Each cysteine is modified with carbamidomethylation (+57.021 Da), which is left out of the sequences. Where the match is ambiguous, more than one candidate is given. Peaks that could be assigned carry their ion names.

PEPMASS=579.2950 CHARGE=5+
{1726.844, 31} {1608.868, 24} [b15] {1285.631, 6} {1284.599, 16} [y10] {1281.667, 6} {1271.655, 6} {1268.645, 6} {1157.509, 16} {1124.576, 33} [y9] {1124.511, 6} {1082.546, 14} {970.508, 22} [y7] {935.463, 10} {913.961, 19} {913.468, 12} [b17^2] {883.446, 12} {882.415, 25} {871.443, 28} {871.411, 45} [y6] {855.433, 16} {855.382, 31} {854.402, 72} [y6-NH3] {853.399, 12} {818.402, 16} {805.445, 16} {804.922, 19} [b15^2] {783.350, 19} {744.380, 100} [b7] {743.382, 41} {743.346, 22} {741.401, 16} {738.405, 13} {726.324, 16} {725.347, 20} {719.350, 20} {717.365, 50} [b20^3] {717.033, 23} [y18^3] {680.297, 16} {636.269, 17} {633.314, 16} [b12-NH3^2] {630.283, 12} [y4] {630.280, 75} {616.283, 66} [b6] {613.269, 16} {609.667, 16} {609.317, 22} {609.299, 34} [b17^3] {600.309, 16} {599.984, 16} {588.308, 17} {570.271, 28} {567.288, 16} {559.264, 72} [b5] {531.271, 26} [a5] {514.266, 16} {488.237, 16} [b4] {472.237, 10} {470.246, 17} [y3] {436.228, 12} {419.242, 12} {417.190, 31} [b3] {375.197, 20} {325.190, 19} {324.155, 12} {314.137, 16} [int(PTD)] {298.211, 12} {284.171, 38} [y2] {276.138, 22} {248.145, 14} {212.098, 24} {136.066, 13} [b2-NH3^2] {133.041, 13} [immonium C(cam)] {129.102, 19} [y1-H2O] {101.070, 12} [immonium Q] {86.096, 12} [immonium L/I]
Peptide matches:
* RMEAAGKPTDKPNLVCGPVQICWHK [secure]
Calculated monoisotopic mass: 2891.4357 Da
Precursor mass error: +1.0 ppm
Explained intensity: 49%
Bond coverage: 14 of 24
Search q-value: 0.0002
Order taken from the database: R1-E3, P8-V15, H24-K25

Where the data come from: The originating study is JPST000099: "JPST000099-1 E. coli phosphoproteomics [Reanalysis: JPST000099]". Species of origin: Escherichia coli. Sample conditions: extract: phosphopeptide enrichment. Proteins were digested with trypsin. The peptides were measured on TripleTOF 5600.